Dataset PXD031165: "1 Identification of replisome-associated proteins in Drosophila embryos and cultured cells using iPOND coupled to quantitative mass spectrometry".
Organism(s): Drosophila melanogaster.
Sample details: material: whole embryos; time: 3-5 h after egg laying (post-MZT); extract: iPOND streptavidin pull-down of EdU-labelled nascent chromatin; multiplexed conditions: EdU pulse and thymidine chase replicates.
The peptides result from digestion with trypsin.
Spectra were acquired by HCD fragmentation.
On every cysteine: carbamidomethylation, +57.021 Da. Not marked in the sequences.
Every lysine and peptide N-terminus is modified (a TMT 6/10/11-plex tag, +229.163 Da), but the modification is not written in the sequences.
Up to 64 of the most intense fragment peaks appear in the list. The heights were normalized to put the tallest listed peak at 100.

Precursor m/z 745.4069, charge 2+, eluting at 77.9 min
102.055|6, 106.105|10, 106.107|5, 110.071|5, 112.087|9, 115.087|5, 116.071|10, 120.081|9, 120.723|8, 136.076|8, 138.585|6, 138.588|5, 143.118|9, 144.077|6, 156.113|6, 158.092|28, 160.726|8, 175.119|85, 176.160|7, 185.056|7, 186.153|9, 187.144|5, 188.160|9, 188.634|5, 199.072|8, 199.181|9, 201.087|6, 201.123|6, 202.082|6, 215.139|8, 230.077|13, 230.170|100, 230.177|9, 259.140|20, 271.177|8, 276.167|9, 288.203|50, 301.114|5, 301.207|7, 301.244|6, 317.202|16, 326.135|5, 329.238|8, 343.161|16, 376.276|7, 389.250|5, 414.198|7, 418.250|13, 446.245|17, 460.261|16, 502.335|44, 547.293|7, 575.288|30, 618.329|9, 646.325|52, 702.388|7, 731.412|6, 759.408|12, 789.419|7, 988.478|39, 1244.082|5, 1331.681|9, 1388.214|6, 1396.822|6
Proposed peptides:
1. SEEAINDLLTR 0.99
Modifications: only the fixed ones | Formula: C60[13C]4H109N16[15N]O23 | Calculated mass: 1488.7987 Da | Precursor error: +0.4 ppm | Intensity explained: 64% | Bonds covered: 9 of 10 | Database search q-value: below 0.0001 | From protein: non-specific serine/threonine protein kinase Cdc7 (Cdc7, Q9W3Y1) | Position in protein: 109-119 | Residues whose order the peaks leave open: N6-D7
Interpreted peaks: Imm-E 102.055, Imm-R-NH3 112.087, y1-NH3 158.092, y1 175.119, internal LT-CO 187.144, internal EA 201.087, internal ND-CO 202.082, internal LT 215.139, internal ND 230.077, tag ion 230.170, y2-NH3 259.140, y2 276.167, b1 317.202, internal IND 343.161, y3 389.250, internal AIND 414.198, a2 418.250, b2 446.245, y4 502.335, a3 547.293, b3 575.288, a4 618.329, b4 646.325, a5 731.412, b5 759.408, b7 988.478